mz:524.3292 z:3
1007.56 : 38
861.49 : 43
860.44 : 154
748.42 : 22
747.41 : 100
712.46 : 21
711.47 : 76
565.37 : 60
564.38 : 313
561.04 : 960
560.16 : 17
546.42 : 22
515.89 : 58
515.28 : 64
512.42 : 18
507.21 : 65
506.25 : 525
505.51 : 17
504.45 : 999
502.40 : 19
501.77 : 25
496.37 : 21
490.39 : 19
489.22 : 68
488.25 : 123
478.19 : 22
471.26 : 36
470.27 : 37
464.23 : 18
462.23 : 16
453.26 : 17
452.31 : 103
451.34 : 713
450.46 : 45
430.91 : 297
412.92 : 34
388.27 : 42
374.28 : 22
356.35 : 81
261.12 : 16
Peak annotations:
y1: 451.34
y2: 564.38
y3: 711.47
y3^2: 356.35
y4^2: 412.92
b4: 747.41
b4^2: 374.28
b5: 860.44
b5^2: 430.91
b6: 1007.56
b6^2: 504.45
b7^2: 561.04
y2-18: 546.42
b2-17: 488.25
y1+i: 452.31
y2+i: 565.37
y3+i: 712.46
b4+i: 748.42
b5+i: 861.49
Shortlist: {"[TMTpro]-EAIEIFLK[TMTpro]": "98%"}
Monoisotopic mass: 1569.9627 Da | From protein: Guanylate-binding protein 2 (Gbp2, Q63663) | Species: Rattus norvegicus | Measured neutral mass: 1569.966 Da | Residues the ladder does not order: E1-E4

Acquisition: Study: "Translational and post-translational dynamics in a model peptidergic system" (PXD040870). Source organism: Rattus norvegicus. Tissue lysed, trypsin digested, TMTpro 16-plex labelled and pooled; high pH reversed-phase fractionation (20 fractions) or TiO2/FeNTA phosphopeptide enrichment; nano-LC Orbitrap Fusion Lumos, SPS-MS3. Sample details: strain: Sprague Dawley; material: supraoptic nucleus (neuronal cell bodies); group: treatments mixed within TMT plex: control and 48 h water deprivation; fraction: 12. The protease here was trypsin. Note that the data were acquired on Orbitrap Fusion Lumos with CID fragmentation. Fragment tolerance: 0.5 m/z.